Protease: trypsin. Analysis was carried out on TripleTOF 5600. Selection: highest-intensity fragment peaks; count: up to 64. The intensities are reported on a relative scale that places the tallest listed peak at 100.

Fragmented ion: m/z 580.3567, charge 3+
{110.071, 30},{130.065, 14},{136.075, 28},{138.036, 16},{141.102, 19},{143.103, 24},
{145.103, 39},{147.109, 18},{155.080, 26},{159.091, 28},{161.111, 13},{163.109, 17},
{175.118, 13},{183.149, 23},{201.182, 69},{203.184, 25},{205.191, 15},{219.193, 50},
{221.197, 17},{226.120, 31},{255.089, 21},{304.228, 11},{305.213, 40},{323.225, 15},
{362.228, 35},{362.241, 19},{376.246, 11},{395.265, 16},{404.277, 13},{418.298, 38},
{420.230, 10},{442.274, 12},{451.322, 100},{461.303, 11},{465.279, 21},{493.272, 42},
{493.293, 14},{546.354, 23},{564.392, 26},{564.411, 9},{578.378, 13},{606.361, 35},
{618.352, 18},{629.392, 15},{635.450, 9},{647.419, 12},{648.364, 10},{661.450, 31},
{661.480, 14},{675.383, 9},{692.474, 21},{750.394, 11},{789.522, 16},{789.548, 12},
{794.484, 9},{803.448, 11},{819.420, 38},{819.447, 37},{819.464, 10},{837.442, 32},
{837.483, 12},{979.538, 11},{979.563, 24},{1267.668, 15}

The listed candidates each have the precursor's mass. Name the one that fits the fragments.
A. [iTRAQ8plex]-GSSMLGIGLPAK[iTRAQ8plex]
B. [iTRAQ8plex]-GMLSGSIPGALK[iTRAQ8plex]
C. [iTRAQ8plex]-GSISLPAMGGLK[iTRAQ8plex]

Choose B, [iTRAQ8plex]-GMLSGSIPGALK[iTRAQ8plex].

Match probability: 90%
Assignments:
- y1 +K[iTRAQ8plex], 451.322
- y2 +L, 564.411
- y3 +A, 635.450
- y4 +G, 692.474
- y5 +P, 789.522
- y5++, 395.265
- b1 +[iTRAQ8plex]-G, 362.228
- b2 +M, 493.272
- b3 +L, 606.361
- b6 +SGS, 837.442
- b4-H2O, 675.383
- b6-H2O, 819.420
- a2, 465.279
- a3, 578.378
- int(PGA), 226.120